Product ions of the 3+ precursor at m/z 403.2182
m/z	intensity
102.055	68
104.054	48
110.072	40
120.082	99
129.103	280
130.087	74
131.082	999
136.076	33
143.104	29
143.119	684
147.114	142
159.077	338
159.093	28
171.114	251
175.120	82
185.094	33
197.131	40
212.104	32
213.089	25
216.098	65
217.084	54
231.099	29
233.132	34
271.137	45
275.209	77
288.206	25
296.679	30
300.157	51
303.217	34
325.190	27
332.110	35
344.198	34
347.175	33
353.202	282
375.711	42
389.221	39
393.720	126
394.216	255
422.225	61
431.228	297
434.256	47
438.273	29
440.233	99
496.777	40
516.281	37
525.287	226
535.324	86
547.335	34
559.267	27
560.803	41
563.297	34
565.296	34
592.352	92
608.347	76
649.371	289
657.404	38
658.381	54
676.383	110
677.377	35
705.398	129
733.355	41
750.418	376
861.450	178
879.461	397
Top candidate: SAGIETGGPYKK (0.99)
Elemental formula: C53H86N14O18
Calculated mass: 1206.6245 Da
Error: +6.9 ppm
Bonds covered: 11 of 11
Source protein: PrkA serine protein kinase C-terminal domain (DEACI_1900, A0A8S0XBH5)
Protein positions: 50-61
Taxon: Acididesulfobacillus acetoxydans
Order taken from the database: none
Fragment ions: 102.055 [imm(E)], 129.103 [y1-H2O], 130.087 [y1-NH3], 131.082 [a2], 136.076 [imm(Y)], 143.119 [internal-GI-CO], 147.114 [y1], 159.077 [b2], 171.114 [internal-GI], 212.104 [internal-GGP], 213.089 [internal-ET-H2O], 216.098 [b3], 231.099 [internal-ET], 275.209 [y2], 296.679 [y5²⁺], 300.157 [internal-GIE], 325.190 [y6²⁺], 375.711 [y7²⁺], 389.221 [internal-PYK], 431.228 [y8-H2O²⁺], 438.273 [y3], 440.233 [y8²⁺], 496.777 [y9²⁺], 516.281 [y10-H2O²⁺], 525.287 [y10²⁺], 535.324 [y4], 559.267 [b6], 560.803 [y11²⁺], 592.352 [y5], 649.371 [y6], 750.418 [y7], 861.450 [y8-H2O], 879.461 [y8]

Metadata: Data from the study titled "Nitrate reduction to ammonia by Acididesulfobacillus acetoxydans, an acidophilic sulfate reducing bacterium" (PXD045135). This one is from Acididesulfobacillus acetoxydans. Sample conditions: strain: DSM 29876; material: cells; medium: anoxic basal medium with glycerol and yeast extract; time: mid-exponential phase; treatment: nitrate as electron acceptor (20 mM nitrate). Peptides were produced with trypsin as the protease. Measured on Orbitrap Exploris 480 (HCD).